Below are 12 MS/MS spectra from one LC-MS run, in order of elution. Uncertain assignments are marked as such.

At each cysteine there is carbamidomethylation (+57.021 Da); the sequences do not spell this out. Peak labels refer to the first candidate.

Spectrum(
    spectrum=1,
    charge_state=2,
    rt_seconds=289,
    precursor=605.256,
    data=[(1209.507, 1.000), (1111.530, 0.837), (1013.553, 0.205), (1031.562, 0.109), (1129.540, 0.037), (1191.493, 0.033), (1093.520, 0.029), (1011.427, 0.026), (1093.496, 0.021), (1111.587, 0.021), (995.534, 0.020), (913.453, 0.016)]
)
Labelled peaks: 1209.507 parent
ID: KRS(ph)ISESS(ph)R (confidence 0.15); or KRS(ph)ISES(ph)SR (confidence 0.15); or KRS(ph)IS(ph)ESSR (confidence 0.10); or KRSIS(ph)ESS(ph)R (confidence 0.05)
The fragments leave the site open.
Measured neutral mass: 1208.497 Da

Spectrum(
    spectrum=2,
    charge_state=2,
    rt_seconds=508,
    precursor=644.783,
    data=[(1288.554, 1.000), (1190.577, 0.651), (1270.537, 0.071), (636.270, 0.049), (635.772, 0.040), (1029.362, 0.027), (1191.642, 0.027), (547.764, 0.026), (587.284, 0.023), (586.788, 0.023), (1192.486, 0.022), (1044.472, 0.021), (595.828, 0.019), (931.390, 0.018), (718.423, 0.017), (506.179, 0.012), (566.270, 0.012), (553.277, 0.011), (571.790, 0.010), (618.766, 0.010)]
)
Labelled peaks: 718.423 y6, 1029.362 b9, 931.390 b9-H3PO4, 506.179 b9-H2O(2+), 1044.472 b10-H3PO4, 635.772 parent-H2O(2+), 636.270 parent-NH3(2+), 1288.554 parent
ID: S(ph)SNSDRSTNLK (confidence 0.35); or SS(ph)NSDRSTNLK (confidence 0.30); or SSNS(ph)DRSTNLK (confidence 0.20)
The fragments leave the site open.
Protein match: Scaffold attachment factor B1 (SAFB, Q15424) | Measured neutral mass: 1287.551 Da

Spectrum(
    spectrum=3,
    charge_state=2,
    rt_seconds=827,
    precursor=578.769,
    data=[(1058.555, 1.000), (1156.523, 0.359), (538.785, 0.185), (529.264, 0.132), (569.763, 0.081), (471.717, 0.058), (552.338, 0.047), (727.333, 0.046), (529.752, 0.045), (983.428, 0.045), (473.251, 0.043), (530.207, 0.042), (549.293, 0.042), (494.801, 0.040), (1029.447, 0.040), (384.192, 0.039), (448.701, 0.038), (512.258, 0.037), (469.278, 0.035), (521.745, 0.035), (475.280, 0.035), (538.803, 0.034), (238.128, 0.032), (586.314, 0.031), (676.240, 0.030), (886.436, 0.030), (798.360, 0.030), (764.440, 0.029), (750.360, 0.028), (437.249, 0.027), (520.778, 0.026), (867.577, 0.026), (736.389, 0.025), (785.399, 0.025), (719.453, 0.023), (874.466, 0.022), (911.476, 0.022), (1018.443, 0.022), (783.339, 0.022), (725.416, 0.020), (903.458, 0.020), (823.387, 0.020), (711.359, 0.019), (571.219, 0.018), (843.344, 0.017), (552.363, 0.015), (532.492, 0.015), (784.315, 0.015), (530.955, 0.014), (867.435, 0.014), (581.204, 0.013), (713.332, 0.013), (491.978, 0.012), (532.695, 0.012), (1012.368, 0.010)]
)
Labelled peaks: 571.219 y5, 727.333 y6, 586.314 b5, 473.251 y5-H3PO4, 823.387 y7-NH3, 569.763 parent-H2O(2+), 1156.523 parent
ID: MGQLRGS(ph)ATR (confidence 0.40); or MGQLRGSAT(ph)R (confidence 0.20)
The fragments leave the site open.
Measured neutral mass: 1155.523 Da

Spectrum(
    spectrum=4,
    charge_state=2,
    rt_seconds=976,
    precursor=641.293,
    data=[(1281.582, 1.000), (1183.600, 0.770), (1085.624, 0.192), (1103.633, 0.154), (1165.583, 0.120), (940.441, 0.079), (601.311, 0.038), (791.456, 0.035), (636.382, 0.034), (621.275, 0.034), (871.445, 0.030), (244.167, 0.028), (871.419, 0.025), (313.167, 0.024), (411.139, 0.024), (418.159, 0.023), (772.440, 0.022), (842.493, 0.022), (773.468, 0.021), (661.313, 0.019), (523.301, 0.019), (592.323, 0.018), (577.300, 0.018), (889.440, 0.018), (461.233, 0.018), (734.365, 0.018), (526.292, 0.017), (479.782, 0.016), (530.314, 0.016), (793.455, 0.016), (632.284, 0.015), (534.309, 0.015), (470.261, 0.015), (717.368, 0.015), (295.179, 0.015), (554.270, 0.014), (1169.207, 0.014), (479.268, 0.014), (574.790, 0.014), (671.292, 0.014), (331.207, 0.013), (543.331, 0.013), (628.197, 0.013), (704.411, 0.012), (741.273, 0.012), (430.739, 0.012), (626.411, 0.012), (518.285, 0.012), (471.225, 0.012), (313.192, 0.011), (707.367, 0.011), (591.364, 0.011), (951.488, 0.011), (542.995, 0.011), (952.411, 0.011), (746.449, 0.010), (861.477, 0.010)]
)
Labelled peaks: 244.167 y2, 661.313 y5, 871.445 y7, 411.139 b3, 621.275 b5, 734.365 b6, 871.419 b7, 313.192 y3-H3PO4, 773.468 y7-H3PO4, 313.167 b3-H3PO4, 523.301 b5-H3PO4, 636.382 b6-H3PO4, 940.441 b8-H3PO4, 632.284 parent-H2O(2+), 1281.582 parent
ID: SRS(ph)PIIHS(ph)PK (confidence 0.55); or S(ph)RSPIIHS(ph)PK (confidence 0.35)
The fragments leave the site open.
Protein match: Pre-mRNA cleavage complex 2 protein Pcf11 (PCF11, O94913) | Measured neutral mass: 1280.571 Da

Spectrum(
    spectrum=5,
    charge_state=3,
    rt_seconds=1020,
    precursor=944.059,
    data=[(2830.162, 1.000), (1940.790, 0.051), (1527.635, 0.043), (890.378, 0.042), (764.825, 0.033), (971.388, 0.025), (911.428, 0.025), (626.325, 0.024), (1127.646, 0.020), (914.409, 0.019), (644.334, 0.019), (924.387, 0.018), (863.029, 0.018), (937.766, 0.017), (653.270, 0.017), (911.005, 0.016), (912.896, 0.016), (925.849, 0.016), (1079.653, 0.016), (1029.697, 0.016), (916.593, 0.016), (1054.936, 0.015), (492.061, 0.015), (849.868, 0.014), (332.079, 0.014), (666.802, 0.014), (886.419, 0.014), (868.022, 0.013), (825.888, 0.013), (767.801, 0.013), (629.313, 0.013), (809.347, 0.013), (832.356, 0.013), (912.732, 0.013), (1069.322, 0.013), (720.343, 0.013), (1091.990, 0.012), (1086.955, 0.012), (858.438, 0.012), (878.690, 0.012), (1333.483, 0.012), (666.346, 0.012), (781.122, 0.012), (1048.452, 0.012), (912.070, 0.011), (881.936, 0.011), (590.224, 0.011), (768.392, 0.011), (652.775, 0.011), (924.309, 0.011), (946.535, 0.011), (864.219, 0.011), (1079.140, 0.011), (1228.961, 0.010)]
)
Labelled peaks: 626.325 y5, 890.378 y7, 764.825 y14(2+), 912.896 y17(2+), 1527.635 b14, 1940.790 b19, 2830.162 parent
ID: S(ph)RGSGHSQEQPAPQPSGGDPS(ph)PPQER (confidence 0.30); or SRGS(ph)GHSQEQPAPQPSGGDPS(ph)PPQER (confidence 0.15); or SRGSGHS(ph)QEQPAPQPSGGDPS(ph)PPQER (confidence 0.10)
The fragments leave the site open.
Measured neutral mass: 2829.155 Da

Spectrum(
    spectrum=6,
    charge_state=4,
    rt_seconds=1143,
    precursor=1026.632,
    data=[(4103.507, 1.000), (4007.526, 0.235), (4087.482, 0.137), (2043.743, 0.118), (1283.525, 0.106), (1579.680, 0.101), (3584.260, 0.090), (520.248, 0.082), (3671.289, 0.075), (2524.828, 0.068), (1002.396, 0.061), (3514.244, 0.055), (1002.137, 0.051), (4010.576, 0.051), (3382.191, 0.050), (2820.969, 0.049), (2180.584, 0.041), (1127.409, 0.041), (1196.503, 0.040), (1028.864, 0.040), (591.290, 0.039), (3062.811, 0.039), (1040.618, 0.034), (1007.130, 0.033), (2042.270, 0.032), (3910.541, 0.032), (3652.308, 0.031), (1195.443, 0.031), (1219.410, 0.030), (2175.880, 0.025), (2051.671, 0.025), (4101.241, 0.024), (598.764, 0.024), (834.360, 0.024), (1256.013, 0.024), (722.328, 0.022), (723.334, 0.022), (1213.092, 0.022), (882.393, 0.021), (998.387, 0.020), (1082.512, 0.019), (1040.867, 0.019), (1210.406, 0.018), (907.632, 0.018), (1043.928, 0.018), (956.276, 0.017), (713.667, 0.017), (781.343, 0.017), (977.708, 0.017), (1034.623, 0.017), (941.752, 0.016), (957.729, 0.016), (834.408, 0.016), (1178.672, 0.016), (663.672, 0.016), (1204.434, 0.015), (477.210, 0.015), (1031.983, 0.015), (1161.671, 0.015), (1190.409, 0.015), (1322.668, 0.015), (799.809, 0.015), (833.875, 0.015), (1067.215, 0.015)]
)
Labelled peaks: 520.248 y5, 591.290 y6, 722.328 y7, 1219.410 y21(2+), 2524.828 y22, 2820.969 y25, 1196.503 b12, 1283.525 b13, 1579.680 b16, 882.393 b18(2+), 1043.928 b20(2+), 3382.191 b31, 3584.260 b33, 1195.443 b33(3+), 3671.289 b34, 1210.406 y21-H2O(2+), 781.343 b16-H2O(2+), 1002.137 parent-H3PO4(4+), 4103.507 parent, 1002.396 parent-H3PO4(4+) 13C
ID: HNSDAHSTTSSASPAQSPCYSNQS(ph)DDGS(ph)DTEMASGSNR (confidence 0.15); or HNSDAHSTTSSASPAQSPCYSNQS(ph)DDGSDT(ph)EMASGSNR (confidence 0.15); or HNSDAHSTTSSASPAQSPCYS(ph)NQSDDGS(ph)DTEMASGSNR (confidence 0.15); or HNSDAHSTTSSASPAQSPCYSNQSDDGS(ph)DT(ph)EMASGSNR (confidence 0.10)
The fragments leave the site open.
Measured neutral mass: 4102.499 Da

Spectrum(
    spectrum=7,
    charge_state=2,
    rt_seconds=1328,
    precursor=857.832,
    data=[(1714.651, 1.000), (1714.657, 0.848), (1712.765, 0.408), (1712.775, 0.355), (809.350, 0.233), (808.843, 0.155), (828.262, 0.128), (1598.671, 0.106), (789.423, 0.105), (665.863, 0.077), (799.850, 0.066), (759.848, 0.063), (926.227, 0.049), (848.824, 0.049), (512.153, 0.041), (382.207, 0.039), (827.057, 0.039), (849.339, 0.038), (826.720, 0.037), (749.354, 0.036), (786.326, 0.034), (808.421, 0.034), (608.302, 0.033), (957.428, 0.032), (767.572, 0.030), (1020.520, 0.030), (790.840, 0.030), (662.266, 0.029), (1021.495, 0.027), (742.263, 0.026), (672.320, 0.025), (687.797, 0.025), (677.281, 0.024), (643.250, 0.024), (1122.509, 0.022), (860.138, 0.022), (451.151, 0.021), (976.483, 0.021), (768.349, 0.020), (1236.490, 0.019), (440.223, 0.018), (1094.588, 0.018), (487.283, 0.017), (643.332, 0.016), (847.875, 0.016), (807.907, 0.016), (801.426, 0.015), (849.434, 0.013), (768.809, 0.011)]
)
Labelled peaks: 789.423 y6, 926.227 b8, 828.262 b8-H3PO4, 808.843 parent-H3PO4(2+), 848.824 parent-H2O(2+), 1714.657 parent, 809.350 parent-H3PO4(2+) 13C
ID: S(ph)GSCSSLS(ph)PPRYEK (confidence 0.20); or SGSCSS(ph)LS(ph)PPRYEK (confidence 0.20); or SGSCS(ph)SLS(ph)PPRYEK (confidence 0.10); or SGS(ph)CSSLS(ph)PPRYEK (confidence 0.05)
The fragments leave the site open.
Measured neutral mass: 1713.649 Da

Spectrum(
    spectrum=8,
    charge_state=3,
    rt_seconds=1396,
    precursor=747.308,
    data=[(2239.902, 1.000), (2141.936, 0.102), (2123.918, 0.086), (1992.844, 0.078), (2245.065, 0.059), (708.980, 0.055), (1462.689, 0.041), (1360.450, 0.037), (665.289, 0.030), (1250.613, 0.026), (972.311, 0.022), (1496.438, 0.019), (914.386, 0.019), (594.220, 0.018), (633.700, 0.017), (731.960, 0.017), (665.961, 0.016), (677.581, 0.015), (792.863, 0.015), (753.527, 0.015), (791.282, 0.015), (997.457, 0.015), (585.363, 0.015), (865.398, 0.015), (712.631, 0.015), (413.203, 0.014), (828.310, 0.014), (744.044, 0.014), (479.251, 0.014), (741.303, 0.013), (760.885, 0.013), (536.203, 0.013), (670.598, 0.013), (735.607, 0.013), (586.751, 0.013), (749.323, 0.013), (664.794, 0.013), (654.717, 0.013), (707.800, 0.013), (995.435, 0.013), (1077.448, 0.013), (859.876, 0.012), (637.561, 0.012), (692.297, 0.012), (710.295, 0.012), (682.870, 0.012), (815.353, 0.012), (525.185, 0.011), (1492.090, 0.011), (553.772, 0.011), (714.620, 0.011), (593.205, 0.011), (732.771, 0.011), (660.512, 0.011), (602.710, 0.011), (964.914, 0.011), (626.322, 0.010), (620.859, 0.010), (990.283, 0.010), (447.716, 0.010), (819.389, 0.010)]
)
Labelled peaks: 1250.613 y10, 1462.689 y12, 815.353 y13(2+), 1992.844 y16, 990.283 b8, 447.716 y7-NH3(2+), 682.870 y12-H3PO4(2+), 914.386 y15-H2O(2+), 593.205 b5-H2O, 741.303 parent-H2O(3+), 2239.902 parent
ID: SCFESS(ph)PDPELKSRT(ph)PSR (confidence 0.20); or SCFESS(ph)PDPELKSRTPS(ph)R (confidence 0.15); or SCFESS(ph)PDPELKS(ph)RTPSR (confidence 0.10); or S(ph)CFESSPDPELKSRT(ph)PSR (confidence 0.05)
The fragments leave the site open.
Measured neutral mass: 2238.902 Da

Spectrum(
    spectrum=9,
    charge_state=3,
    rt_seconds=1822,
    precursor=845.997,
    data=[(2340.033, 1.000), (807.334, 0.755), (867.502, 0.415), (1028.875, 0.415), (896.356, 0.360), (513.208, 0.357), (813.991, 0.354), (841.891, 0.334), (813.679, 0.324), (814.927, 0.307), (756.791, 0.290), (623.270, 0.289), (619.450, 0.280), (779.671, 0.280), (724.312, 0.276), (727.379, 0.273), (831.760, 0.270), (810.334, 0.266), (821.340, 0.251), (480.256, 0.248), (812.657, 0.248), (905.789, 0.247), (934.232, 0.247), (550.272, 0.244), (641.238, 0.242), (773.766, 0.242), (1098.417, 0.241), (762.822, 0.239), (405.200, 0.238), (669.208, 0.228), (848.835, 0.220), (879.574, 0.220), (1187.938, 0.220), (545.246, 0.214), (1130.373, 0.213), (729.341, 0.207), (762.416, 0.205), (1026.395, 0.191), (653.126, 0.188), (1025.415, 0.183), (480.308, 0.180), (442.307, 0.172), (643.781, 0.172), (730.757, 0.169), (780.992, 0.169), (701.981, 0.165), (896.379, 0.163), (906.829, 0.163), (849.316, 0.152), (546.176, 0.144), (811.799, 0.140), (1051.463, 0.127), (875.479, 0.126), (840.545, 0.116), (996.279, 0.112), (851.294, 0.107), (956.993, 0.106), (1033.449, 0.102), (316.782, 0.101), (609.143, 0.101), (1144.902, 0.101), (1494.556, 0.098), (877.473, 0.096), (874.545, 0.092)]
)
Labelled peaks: 724.312 y6, 896.356 y8, 1025.415 y9, 513.208 y9(2+), 831.760 y14(2+), 849.316 b14(2+), 906.829 b15(2+), 1028.875 b17(2+), 821.340 y7-H2O, 1494.556 b12-NH3, 811.799 b13-H2O(2+)
ID: KLVEEQFS(ph)SSS(ph)EEGDEDFEGK (confidence 0.20); or KLVEEQFSS(ph)SS(ph)EEGDEDFEGK (confidence 0.15); or KLVEEQFSS(ph)S(ph)SEEGDEDFEGK (confidence 0.15); or KLVEEQFS(ph)S(ph)SSEEGDEDFEGK (confidence 0.15)
The fragments leave the site open.
Measured neutral mass: 2534.969 Da

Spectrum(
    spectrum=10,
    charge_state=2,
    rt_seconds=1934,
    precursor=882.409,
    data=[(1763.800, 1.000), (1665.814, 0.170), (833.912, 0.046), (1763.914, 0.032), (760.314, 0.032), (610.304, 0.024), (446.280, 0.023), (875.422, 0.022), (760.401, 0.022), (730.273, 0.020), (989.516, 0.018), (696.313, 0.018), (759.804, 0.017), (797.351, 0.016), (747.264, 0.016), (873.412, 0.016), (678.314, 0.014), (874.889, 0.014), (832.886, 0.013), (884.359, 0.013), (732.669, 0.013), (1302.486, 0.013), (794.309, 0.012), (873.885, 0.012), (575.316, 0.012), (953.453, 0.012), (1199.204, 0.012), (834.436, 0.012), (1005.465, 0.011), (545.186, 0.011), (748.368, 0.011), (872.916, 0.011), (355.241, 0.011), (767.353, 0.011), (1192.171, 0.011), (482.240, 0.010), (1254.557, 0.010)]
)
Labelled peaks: 446.280 y4, 575.316 y5, 760.401 y7, 875.422 y8, 1254.557 y11, 696.313 y12(2+), 797.351 y14(2+), 748.368 y14-H3PO4(2+), 678.314 b7-H3PO4, 873.412 parent-H2O(2+), 873.885 parent-NH3(2+), 1763.800 parent
ID: GLSDHVS(ph)LDGQELGTR (confidence 0.90)
Bonds covered: 7 of 15 | Protein match: SH3 domain-binding protein 5-like (SH3BP5L, Q7L8J4) | Measured neutral mass: 1762.803 Da

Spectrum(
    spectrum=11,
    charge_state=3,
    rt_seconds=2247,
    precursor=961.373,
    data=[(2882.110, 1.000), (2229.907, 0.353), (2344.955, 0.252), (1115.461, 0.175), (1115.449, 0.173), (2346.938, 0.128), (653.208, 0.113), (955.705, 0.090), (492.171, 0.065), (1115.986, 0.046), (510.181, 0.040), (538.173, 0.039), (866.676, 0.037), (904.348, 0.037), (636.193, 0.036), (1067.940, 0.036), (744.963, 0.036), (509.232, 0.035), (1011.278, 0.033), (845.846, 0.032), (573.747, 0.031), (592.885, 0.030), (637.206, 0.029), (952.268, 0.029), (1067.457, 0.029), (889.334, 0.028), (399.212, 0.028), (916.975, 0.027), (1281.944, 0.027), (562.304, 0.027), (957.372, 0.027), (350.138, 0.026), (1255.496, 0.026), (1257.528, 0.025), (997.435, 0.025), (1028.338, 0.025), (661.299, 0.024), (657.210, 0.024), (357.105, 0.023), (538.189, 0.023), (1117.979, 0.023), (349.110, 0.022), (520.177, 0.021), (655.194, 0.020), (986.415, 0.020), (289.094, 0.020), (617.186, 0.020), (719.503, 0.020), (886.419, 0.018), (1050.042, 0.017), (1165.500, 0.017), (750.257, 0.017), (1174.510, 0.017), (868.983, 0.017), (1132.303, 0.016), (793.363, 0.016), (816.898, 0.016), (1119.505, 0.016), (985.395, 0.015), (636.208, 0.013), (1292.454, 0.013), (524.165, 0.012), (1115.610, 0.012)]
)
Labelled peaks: 661.299 y5, 886.419 y7, 509.232 y8(2+), 573.747 y9(2+), 985.395 y16(2+), 2229.907 y18, 1115.461 y18(2+), 2344.955 y19, 538.173 b5, 653.208 b6, 750.257 b7, 1028.338 b9, 1257.528 y10-H2O, 845.846 y14-NH3(2+), 357.105 b4-H2O, 520.177 b5-H2O, 510.181 a5, 955.705 parent-NH3(3+), 2882.110 parent
ID: DGDSYDPYDFSDTEEEMPQVHT(ph)PK (confidence 0.90)
Bonds covered: 9 of 23 | Protein match: DNA replication licensing factor MCM3 (MCM3, P25205) | Measured neutral mass: 2881.097 Da

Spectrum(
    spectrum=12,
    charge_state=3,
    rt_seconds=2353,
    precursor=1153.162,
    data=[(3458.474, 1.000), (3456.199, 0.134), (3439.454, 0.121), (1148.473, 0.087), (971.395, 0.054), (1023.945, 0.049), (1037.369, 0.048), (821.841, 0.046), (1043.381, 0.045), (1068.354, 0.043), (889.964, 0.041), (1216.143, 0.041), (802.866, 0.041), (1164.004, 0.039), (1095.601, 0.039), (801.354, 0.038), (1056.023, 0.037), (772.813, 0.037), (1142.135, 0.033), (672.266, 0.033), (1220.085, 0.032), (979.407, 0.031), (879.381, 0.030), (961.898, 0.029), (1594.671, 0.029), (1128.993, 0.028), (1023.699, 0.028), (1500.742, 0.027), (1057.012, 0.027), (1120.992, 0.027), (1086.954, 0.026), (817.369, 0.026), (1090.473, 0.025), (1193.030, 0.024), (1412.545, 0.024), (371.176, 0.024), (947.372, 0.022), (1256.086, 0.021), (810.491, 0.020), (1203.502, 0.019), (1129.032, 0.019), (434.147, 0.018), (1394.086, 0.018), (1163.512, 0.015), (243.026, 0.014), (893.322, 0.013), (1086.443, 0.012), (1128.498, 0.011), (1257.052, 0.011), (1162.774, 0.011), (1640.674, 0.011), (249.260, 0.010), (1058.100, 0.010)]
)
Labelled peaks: 947.372 y8, 1203.502 y11, 801.354 y15(2+), 817.369 b7, 1412.545 b12, 1640.674 b14, 979.407 b17(2+), 1163.512 b21(2+), 1394.086 b25(2+), 1164.004 b21(2+) 13C
ID: TEDSIRDYEDGMEVDTTPTVAGQFEDADVDH (confidence 0.90)
Bonds covered: 9 of 30 | Protein match: Methylosome subunit pICln (CLNS1A, P54105) | Measured neutral mass: 3456.464 Da

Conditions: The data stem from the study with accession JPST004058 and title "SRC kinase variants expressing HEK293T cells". The origin of the sample is Homo sapiens. Lysate digested with EasyPep Mini kit; phosphopeptides enriched with High-Select TiO2 kit; LC-MS/MS. Experimental condition: strain: HEK293T; material: cell lysate; extract: TiO2 phosphopeptide enrichment; genotype: GFP only (control). The protein sample was treated with trypsin for digestion.